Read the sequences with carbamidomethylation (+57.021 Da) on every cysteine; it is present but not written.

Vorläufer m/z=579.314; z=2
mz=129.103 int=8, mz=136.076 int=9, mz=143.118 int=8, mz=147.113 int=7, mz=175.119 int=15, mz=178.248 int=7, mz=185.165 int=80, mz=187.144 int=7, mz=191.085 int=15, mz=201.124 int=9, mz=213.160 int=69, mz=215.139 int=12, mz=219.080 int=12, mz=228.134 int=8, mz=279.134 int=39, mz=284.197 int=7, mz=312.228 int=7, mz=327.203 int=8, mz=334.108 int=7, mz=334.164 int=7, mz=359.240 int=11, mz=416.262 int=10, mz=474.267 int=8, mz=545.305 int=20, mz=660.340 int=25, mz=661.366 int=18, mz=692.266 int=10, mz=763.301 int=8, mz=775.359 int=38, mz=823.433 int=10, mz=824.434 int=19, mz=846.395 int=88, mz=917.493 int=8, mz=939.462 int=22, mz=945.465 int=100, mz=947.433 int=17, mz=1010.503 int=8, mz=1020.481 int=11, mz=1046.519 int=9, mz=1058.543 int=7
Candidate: VLVADDEAGLR, 99%
Elemental formula: C49H84N14O18
Matched intensity: 56%
Cleavages seen: 7 of 10
Observed mass: 1156.613 Da
Order not shown by the fragments: A8-L10
Ion assignments:
* 175.119 = y1
* 416.262 = y4
* 545.305 = y5
* 775.359 = y7
* 846.395 = y8
* 945.465 = y9
* 1058.543 = y10
* 213.160 = b2
* 312.228 = b3
* 185.165 = a2
* 284.197 = int(LVA)
Apparently also in the isolation window: M(+15.99)ADYSVDIAR (2+, m/z 578.77): b2 219.080, b3 334.108, y3 359.240, y4 474.267, y7 823.433

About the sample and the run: Source species: Moorella thermoacetica ATCC 39073. Experimental condition: strain: ATCC 39073. Cleavage enzyme: trypsin. The spectra come from Orbitrap Fusion Lumos, and fragmentation was by HCD.